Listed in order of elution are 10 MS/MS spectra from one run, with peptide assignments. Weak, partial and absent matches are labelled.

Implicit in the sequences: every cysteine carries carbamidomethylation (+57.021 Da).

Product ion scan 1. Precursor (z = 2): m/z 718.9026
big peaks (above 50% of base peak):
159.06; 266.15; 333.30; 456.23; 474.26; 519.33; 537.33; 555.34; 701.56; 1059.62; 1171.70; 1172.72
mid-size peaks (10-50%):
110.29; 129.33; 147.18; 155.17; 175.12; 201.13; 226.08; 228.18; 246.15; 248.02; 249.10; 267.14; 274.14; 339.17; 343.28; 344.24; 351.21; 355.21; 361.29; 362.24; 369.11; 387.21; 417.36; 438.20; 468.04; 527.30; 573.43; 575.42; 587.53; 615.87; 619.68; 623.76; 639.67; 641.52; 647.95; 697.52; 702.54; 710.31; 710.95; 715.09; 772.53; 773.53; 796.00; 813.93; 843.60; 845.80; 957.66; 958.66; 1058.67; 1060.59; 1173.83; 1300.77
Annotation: y1 (175.12); y8 (772.53); y8++ (387.21); y9 (843.60); y10 (957.66); y11 (1058.67); y12 (1171.70); b2 (266.15); b12++ (575.42); y13-H2O++ (641.52); b2-NH3 (249.10); b3-H2O (361.29); a3 (351.21); y8 isotope (773.53); y10 isotope (958.66)
Best match: HQLTNAGTAIAALR
Reliability: 99%
Theoretical neutral mass: 1435.7896 Da
Error: +0.8 ppm

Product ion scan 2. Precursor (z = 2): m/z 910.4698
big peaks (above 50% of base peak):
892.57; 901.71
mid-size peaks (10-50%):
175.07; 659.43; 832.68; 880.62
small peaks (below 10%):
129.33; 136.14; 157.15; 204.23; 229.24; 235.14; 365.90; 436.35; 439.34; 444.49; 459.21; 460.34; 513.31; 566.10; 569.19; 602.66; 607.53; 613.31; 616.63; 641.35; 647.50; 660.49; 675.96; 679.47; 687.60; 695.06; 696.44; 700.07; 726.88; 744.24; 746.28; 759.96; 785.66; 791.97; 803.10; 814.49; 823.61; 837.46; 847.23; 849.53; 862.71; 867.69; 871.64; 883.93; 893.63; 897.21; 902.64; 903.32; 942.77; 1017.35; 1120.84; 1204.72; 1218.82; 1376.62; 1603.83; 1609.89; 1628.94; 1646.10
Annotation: y1 (175.07); y3 (444.49); y11++ (696.44); b10 (1204.72); b12 (1376.62); y1-H2O (157.15); precursor-H2O++ (901.71); Imm-Y (136.14)
Best match: EAIDRDYIVEGDLRR
Reliability: 80%
Not ruled out: another sequence or form, probability 20%

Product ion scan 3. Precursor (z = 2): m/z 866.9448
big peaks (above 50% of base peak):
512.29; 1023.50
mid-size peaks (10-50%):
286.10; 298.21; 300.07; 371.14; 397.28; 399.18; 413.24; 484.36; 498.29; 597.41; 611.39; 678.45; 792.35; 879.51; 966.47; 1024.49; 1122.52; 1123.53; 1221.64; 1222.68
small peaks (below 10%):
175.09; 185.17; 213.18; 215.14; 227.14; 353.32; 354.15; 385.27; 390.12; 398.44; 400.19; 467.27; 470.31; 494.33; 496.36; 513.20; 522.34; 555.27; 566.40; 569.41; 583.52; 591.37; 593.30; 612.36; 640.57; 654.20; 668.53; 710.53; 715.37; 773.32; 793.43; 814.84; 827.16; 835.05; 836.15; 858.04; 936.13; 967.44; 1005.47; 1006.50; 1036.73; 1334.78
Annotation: y1 (175.09); y3 (390.12); y5 (591.37); y6 (678.45); y7 (792.35); y8 (879.51); y9 (966.47); y10 (1023.50); y11 (1122.52); y12 (1221.64); y13 (1334.78); b2 (215.14); b3 (286.10); b4 (399.18); b5 (512.29); b6 (611.39); b7 (710.53); y10-H2O (1005.47); y10-NH3 (1006.50); b5-H2O (494.33); b6-H2O (593.30); a4 (371.14); a5 (484.36); a6 (583.52); precursor-H2O++ (858.04); b4 isotope (400.19); b5 isotope (513.20); b6 isotope (612.36); y7 isotope (793.43); y9 isotope (967.44); y10 isotope (1024.49); y11 isotope (1123.53); y12 isotope (1222.68)
Best match: VDALIVVGSSNSSNSQR
Reliability: 99%
Theoretical neutral mass: 1731.8751 Da
Error: -0.1 ppm
Protein's organism: Methylorubrum extorquens

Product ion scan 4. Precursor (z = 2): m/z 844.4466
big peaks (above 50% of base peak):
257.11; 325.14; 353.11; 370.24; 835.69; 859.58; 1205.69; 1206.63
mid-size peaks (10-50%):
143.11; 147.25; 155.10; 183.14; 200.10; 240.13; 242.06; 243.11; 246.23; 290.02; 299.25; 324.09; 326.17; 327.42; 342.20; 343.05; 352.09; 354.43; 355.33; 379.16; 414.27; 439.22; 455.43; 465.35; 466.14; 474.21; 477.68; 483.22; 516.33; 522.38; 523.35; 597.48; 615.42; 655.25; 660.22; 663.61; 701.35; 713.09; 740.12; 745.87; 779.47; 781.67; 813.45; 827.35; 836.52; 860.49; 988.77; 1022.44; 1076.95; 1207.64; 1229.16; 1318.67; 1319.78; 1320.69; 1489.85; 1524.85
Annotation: y1 (147.25); y2 (246.23); y5 (516.33); y6 (615.42); y8 (859.58); y11 (1205.69); y12 (1318.67); b2 (200.10); b3 (257.11); b4 (370.24); b5 (483.22); y6-H2O (597.48); b2-NH3 (183.14); b3-NH3 (240.13); b5-H2O (465.35); b6-H2O (522.38); b6-NH3 (523.35); b15-NH3 (1524.85); a4 (342.20); a5 (455.43); precursor-H2O++ (835.69)
Best match: QAGIIGCEPFVNGVVK
Reliability: 99%
Theoretical neutral mass: 1686.8763 Da
Error: +1.4 ppm
Protein's organism: Methylorubrum extorquens

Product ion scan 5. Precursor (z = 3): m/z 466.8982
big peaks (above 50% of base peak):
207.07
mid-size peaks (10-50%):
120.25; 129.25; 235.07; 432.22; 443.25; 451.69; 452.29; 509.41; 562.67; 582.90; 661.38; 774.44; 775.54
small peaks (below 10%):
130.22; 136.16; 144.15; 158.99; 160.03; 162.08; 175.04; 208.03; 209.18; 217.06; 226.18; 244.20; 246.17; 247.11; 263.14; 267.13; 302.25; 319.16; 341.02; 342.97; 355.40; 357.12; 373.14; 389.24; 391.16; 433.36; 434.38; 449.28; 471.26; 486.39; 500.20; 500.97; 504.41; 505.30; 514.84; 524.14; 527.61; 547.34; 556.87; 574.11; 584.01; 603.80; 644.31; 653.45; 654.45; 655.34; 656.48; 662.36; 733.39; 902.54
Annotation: y1 (175.04); y2 (246.17); y3 (432.22); y4 (547.34); y5 (661.38); y6 (774.44); y7 (902.54); y7++ (451.69); y8++ (509.41); y9++ (582.90); y10++ (656.48); b2 (235.07); y5-NH3 (644.31); a2 (207.07); Imm-F (120.25); Imm-W (158.99); y3 isotope (433.36); y5 isotope (662.36); y6 isotope (775.54)
Best match: SFFDKLNDWAR
Reliability: 99%
Theoretical neutral mass: 1397.6728 Da
Error: -0.0 ppm
Protein's organism: Methylorubrum extorquens

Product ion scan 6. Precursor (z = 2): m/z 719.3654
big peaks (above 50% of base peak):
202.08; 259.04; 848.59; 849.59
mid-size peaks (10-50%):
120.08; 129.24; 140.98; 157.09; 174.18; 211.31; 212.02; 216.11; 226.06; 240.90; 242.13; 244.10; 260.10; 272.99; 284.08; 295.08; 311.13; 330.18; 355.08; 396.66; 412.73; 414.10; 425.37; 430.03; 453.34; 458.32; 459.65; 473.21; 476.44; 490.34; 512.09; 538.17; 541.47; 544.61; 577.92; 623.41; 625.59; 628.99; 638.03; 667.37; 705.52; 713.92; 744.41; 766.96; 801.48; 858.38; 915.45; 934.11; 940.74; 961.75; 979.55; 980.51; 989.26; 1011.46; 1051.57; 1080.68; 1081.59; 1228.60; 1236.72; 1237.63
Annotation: y2 (244.10); y4 (538.17); y7 (848.59); y8 (979.55); y8++ (490.34); y9 (1080.68); y11 (1236.72); b2 (202.08); b3 (259.04); b8 (801.48); y2-H2O (226.06); b3-NH3 (242.13); a2 (174.18); a4 (330.18); Imm-F (120.08); y8 isotope (980.51); y11 isotope (1237.63)
Best match: NSGVTMPNVFFPK
Reliability: 99%
Theoretical neutral mass: 1436.7122 Da
Error: +2.8 ppm

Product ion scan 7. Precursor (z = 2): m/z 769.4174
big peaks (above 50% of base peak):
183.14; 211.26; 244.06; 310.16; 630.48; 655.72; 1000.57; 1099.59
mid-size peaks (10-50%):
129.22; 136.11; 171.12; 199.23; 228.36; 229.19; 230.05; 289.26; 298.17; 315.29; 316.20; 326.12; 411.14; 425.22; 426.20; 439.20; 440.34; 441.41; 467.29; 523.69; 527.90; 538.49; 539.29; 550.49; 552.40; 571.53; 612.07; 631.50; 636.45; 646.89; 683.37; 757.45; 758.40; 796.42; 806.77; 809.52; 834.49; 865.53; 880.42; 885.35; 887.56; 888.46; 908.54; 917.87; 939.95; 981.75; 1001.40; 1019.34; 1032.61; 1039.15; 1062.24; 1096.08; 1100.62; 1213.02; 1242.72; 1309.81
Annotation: y2 (244.06); y3 (315.29); y5 (630.48); y6 (758.40); y7 (887.56); y8 (1000.57); y9 (1099.59); y9++ (550.49); y11 (1309.81); y11++ (655.72); b2 (229.19); b3 (326.12); b4 (439.20); b5 (538.49); b8 (908.54); y1-H2O (129.22); b2-H2O (211.26); a3 or y3-NH3 (298.17); b4 isotope (440.34); y5 isotope (631.50); y8 isotope (1001.40); y9 isotope (1100.62)
Best match: IDPLVLEQWEAPK
Reliability: 99%
Theoretical neutral mass: 1536.8188 Da
Error: +0.9 ppm
Protein's organism: Methylorubrum extorquens

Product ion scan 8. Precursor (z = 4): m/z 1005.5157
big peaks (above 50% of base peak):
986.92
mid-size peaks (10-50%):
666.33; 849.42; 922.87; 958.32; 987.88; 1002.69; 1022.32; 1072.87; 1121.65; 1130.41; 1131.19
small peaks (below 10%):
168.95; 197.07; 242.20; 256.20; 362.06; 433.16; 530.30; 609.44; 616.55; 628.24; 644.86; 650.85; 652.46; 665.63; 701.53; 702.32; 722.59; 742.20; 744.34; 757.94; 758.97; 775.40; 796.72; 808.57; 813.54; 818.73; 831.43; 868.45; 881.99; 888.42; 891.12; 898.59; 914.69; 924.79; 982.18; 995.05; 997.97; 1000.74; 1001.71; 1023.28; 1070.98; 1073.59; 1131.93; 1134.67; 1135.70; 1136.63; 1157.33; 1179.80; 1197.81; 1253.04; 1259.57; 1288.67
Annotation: y12++ (650.85); y16++ (849.42); y17++ (922.87); y18++ (958.32); y19++ (986.92); y20++ (1022.32); y21++ (1072.87); y22++ (1130.41); y23++ (1179.80); y25++ (1288.67); b10 (1134.67); b12++ (666.33); b13++ (722.59); b14++ (757.94); b15++ (831.43)
Best match: LMETADRFGLPVLAFVDTAGAFPGIEAEERGQAEAIAR
Reliability: 90%
Theoretical neutral mass: 4018.0259 Da
Error: +2.0 ppm
Protein's organism: Methylorubrum extorquens

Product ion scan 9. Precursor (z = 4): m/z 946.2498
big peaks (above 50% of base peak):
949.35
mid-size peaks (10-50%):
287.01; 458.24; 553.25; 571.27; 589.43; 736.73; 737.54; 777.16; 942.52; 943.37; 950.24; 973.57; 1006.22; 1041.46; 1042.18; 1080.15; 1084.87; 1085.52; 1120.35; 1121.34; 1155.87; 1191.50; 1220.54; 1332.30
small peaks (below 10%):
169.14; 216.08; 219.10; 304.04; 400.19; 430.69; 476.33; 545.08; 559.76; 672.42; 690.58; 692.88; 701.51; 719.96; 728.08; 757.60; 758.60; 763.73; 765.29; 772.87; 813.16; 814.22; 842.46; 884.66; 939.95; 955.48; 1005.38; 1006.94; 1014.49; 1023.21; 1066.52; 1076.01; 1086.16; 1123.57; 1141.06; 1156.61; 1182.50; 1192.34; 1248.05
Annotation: y7 (757.60); y9 (973.57); y17++ (949.35); y19++ (1041.46); y20++ (1084.87); y22++ (1155.87); y23++ (1191.50); y24++ (1248.05); b3 (304.04); b5 (476.33); b6 (589.43); b7 (690.58); b21++ (943.37); b25++ (1156.61); y9-H2O (955.48); b5-H2O (458.24); b6-H2O (571.27); b7-H2O (672.42); b19-H2O++ (842.46); y21++ or b12 (1120.35)
Best match: STDATITGGTNTPALAAASAIPAEEIDRLTDDIVVALK
Reliability: 90%
Theoretical neutral mass: 3780.9633 Da
Error: +1.8 ppm
Protein's organism: Methylorubrum extorquens

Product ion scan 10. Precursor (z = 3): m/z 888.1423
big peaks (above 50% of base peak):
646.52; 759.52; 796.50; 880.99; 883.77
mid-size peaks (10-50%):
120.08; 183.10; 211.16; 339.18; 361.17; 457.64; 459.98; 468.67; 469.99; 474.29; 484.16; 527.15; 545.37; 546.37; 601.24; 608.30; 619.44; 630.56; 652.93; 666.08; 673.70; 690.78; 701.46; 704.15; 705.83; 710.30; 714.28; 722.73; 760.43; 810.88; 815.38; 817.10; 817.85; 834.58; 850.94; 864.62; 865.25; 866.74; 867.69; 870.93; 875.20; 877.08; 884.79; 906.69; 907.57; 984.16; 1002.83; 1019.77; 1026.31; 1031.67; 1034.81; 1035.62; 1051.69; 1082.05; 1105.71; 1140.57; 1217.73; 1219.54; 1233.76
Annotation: y3 (361.17); y4 (474.29); y5 (545.37); y6 (646.52); y7 (759.52); y8 (906.69); y10 (1034.81); y11 (1105.71); y12 (1233.76); y14++ (722.73); b10 (1019.77); b12 (1219.54); b17-H2O++ (834.58); b16++ or b8-H2O (815.38); Imm-F (120.08); y7 isotope (760.43); y10 isotope (1035.62)
Best match: AAFDDLLSGEVTPIQAGAFLTALSVR
Reliability: 90%
Theoretical neutral mass: 2661.4014 Da
Error: +1.4 ppm
Protein's organism: Methylorubrum extorquens

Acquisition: Sample organism: Methylorubrum extorquens PA1. The study examines how rare-earth elements such as La3+ regulate methanol dehydrogenases and other proteins in the phyllosphere bacterium Methylobacterium extorquens PA1. Proteomes of bacteria recovered from Arabidopsis thaliana leaves (in planta) were compared with those of bacteria grown on plates, and La3+-regulated proteins were identified in defined media. Conditions of this sample: strain: PA1; material: bacterial cells. enzyme=trypsin. How were the spectra acquired? On Orbitrap Fusion, using HCD. Fragments were measured at unit resolution, so match them within 0.5 m/z.